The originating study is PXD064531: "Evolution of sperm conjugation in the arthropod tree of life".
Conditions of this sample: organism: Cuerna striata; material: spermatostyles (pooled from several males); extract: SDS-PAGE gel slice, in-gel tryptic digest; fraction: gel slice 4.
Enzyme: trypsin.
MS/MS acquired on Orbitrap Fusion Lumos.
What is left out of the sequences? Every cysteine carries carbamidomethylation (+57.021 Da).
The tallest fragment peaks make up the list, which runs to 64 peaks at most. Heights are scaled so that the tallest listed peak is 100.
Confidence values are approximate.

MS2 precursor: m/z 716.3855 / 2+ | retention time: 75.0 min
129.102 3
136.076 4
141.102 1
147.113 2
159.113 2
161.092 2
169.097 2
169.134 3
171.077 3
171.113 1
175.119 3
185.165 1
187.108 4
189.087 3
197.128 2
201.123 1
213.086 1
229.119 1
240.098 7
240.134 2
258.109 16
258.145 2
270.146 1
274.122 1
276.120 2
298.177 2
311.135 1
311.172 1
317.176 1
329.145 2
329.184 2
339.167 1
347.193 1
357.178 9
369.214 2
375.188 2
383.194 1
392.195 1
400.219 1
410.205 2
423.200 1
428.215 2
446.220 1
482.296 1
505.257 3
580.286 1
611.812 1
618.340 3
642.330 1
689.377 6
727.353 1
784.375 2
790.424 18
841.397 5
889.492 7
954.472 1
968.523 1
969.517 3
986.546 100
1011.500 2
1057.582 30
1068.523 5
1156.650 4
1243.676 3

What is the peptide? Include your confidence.
STSVAPVTALCLGR (0.99)

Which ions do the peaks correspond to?
y9 at 986.546; y10 at 1057.582; y7 at 790.424; b3-H2O at 258.109; b4-H2O at 357.178; y8 at 889.492; y6 at 689.377; y11 at 1156.650; int. SV at 187.108; b2-H2O at 171.077; y1 at 175.119; y12 at 1243.676; y5 at 618.340; int. PV-CO at 169.134; y4 at 505.257; b2 at 189.087; y9-NH3 at 969.517; b3 at 276.120; int. PV at 197.128; int. SVA at 258.145; int. SV-CO at 159.113; b5-H2O at 428.215; int. APVT at 369.214; int. PVT at 298.177; int. SVA-H2O at 240.134; int. AP at 169.097; a2 at 161.092; b4 at 375.188; int. LC at 274.122; a4 at 347.193; int. PVTALC at 642.330; int. AP-CO at 141.102; int. PVTAL at 482.296; b5 at 446.220; int. VT at 201.123; int. VA at 171.113